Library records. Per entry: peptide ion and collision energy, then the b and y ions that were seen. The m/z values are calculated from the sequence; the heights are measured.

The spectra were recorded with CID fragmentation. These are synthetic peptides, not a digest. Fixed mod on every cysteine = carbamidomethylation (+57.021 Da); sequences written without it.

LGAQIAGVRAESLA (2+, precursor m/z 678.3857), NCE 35
203.139 2 y2
242.150 3 b3
290.171 5 y3
370.208 19 b4
373.214 2 y7(2+)
401.725 2 y8(2+)
419.214 3 y4
433.764 2 b9(2+)
437.243 2 y9(2+)
469.283 4 b10(2+)
483.293 25 b5
490.251 8 y5
493.785 2 y10(2+)
533.804 16 b11(2+)
554.330 39 b6
557.814 6 y11(2+)
577.320 47 b12(2+)
593.333 7 y12(2+)
611.351 19 b7
621.844 8 y13(2+)
633.862 73 b13(2+)
646.352 68 y6
710.420 22 b8
745.420 14 y7
802.442 87 y8
866.521 17 b9
873.479 100 y9
937.558 11 b10
986.563 30 y10
1066.600 33 b11
1114.621 3 y11
1153.632 13 b12

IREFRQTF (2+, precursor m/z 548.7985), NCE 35
166.086 24 y1
267.134 29 y2
270.192 35 b2
351.706 76 b5(2+)
395.193 6 y3
399.235 59 b3
415.735 35 b6(2+)
466.259 65 b7(2+)
492.257 29 y7(2+)
698.362 76 y5
702.405 24 b5
827.405 100 y6
830.463 18 b6
931.511 18 b7

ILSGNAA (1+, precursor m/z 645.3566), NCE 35
227.175 2 b2
275.135 3 y3
314.207 6 b3
332.156 4 y4
371.229 1 b4
419.188 56 y5
485.272 29 b5
532.273 5 y6
556.309 100 b6

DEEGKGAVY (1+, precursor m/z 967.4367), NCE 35
374.119 4 b3
431.141 6 b4
537.303 4 y5
559.236 11 b5
594.325 12 y6
616.257 9 b6
687.294 34 b7
723.367 11 y7
786.363 100 b8
852.410 13 y8

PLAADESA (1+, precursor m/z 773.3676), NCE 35
282.181 24 b3
306.130 3 y3
353.218 30 b4
421.157 2 y4
468.245 100 b5
492.194 8 y5
563.231 21 y6
597.288 74 b6
676.315 3 y7
684.320 86 b7

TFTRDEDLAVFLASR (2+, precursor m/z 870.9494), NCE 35
262.151 1 y2
333.188 5 y3
446.272 8 y4
489.730 3 b8(2+)
506.272 12 b4
525.249 7 b9(2+)
560.803 3 y10(2+)
574.783 4 b10(2+)
593.341 24 y5
621.299 34 b5
648.317 3 b11(2+)
692.409 18 y6
696.367 7 y12(2+)
740.378 3 b13(2+)
746.891 7 y13(2+)
750.342 34 b6
763.446 24 y7
783.894 1 b14(2+)
820.426 4 y14(2+)
865.369 70 b7
876.530 100 y8
978.453 7 b8
991.557 36 y9
1049.490 19 b9
1120.600 38 y10
1148.558 31 b10
1235.627 38 y11
1295.627 18 b11
1408.711 7 b12
1479.748 11 b13
1566.780 8 b14

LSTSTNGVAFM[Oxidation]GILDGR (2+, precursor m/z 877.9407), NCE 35
347.167 7 y3
460.251 22 y4
573.336 3 y5
576.298 1 y11(2+)
604.294 3 b6
630.357 22 y6
633.319 1 y12(2+)
683.843 3 y13(2+)
727.359 6 y14(2+)
760.384 12 b8
777.392 33 y7
821.399 6 y16(2+)
831.421 7 b9
924.461 42 y8
978.489 4 b10
995.498 100 y9
1094.566 9 y10
1125.525 3 b11
1151.588 25 y11
1265.631 16 y12
1295.630 9 b13
1366.678 7 y13
1408.714 5 b14
1453.710 2 y14
1523.741 11 b15